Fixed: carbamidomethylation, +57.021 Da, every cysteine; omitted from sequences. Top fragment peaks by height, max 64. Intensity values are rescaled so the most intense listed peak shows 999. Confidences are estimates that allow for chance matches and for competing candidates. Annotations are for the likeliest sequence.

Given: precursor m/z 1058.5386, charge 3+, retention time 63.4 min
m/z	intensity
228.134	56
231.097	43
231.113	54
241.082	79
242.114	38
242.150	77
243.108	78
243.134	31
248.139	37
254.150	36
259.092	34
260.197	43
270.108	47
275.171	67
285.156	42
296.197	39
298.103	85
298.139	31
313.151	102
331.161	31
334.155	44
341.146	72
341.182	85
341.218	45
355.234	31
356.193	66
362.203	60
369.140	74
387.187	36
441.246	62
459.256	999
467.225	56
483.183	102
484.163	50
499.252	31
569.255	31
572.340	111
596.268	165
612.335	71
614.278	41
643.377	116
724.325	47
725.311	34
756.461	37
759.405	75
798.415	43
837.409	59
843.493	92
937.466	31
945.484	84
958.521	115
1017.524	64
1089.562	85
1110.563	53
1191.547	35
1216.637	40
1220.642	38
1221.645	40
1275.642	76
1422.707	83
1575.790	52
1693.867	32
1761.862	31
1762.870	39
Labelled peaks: [(275.17, "y3 +GAK"), (362.20, "y4 +S"), (459.26, "y5 +P"), (572.34, "y6 +I"), (643.38, "y7 +A"), (756.46, "y8 +L"), (843.49, "y9 +S"), (958.52, "y10 +D"), (1089.56, "y11 +M"), (1275.64, "y12 +W"), (1422.71, "y13 +F"), (1693.87, "y16 +GTI"), (1017.52, "y19 2+ +PDK"), (1110.56, "y20 2+ +W"), (1216.64, "y22 2+ +IV"), (259.09, "b2 +EE"), (614.28, "b6"), (441.25, "y5-H2O"), (241.08, "b2-H2O"), (298.10, "b3-H2O"), (369.14, "b4-H2O"), (483.18, "b5-H2O"), (484.16, "b5-NH3"), (596.27, "b6-H2O"), (724.33, "b7-H2O"), (725.31, "b7-NH3"), (837.41, "b8-H2O"), (937.47, "b9-NH3"), (231.10, "a2"), (228.13, "int. NI"), (242.11, "int. PSG"), (242.15, "int. IQ"), (243.11, "int. GAN"), (313.15, "int. PSGA"), (334.16, "int. FW"), (341.18, "int. PDK"), (341.22, "int. QIV"), (355.23, "int. IQI"), (356.19, "int. NIQ"), (387.19, "int. DSLA"), (499.25, "int. PDKGT"), (612.34, "int. PDKGTI")]
Candidates: {"EEGANIQIVWPDKGTIFWMDSLAIPSGAK": "firm"}
Modified residues: none | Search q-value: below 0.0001 | Protein match: Putrescine-binding periplasmic protein (potD, B6ELV1) | Species: Aliivibrio salmonicida | Neutral mass: 3172.594 Da | Residues whose order the peaks leave open: G3-I6, I8-V9, P11-K13, G14-I16, G27-K29

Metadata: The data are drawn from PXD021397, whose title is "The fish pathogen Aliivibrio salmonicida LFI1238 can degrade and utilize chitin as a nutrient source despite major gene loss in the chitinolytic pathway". The biological material was derived from Aliivibrio salmonicida LFI1238. Sample conditions: strain: LFI1238; medium: minimal medium with 1% beta-chitin as sole carbon source; time: mid-exponential phase. enzyme=trypsin. Instrument: Q Exactive; fragmentation: HCD.